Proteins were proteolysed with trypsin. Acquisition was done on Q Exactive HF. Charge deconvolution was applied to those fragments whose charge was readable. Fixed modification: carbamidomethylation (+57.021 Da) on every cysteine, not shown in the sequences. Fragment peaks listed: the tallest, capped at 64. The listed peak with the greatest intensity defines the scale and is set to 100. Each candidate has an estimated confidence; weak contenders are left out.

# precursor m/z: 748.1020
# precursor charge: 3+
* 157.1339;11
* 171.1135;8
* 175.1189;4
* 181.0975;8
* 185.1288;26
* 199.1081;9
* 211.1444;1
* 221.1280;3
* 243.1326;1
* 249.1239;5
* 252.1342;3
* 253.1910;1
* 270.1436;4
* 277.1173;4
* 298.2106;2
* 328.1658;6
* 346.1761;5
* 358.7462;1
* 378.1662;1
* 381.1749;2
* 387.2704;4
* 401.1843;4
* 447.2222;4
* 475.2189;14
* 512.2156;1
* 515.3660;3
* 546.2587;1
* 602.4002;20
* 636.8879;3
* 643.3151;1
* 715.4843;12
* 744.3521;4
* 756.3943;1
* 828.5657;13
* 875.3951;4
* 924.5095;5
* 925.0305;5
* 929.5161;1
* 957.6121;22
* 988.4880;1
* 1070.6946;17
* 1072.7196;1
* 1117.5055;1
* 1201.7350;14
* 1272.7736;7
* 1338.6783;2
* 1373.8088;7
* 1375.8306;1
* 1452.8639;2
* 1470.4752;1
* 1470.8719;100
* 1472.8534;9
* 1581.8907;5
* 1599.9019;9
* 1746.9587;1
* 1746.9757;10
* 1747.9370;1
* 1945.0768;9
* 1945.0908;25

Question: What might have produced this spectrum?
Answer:
  IALPTFEPTAMIELISKLVR | 99%

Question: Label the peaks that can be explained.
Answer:
1470.8719: y13
185.1288: b2
957.6121: y8
602.4002: y5
1070.6946: y9
475.2189: int(PTFE)
1201.7350: y10
828.5657: y7
715.4843: y6
157.1339: a2
1746.9757: y15
199.1081: int(PT)
1599.9019: y14
1945.0768: y17
171.1135: int(PT-CO)
181.0975: int(PT-H2O)
1272.7736: y11
1373.8088: y12
328.1658: int(PTF-H2O)
1581.8907: y14-H2O
249.1239: int(TF)
924.5095: y16^2
346.1761: int(PTF)
270.1436: int(PTA)
277.1173: int(FE)
175.1189: y1
387.2704: y3
401.1843: int(PTAM)
221.1280: int(TF-CO)
636.8879: y11^2
252.1342: int(PTA-H2O)
515.3660: y4
1452.8639: y13-H2O
298.2106: b3
378.1662: int(TFE)
643.3151: int(PTAMIE)
211.1444: int(LP)
243.1326: int(IE)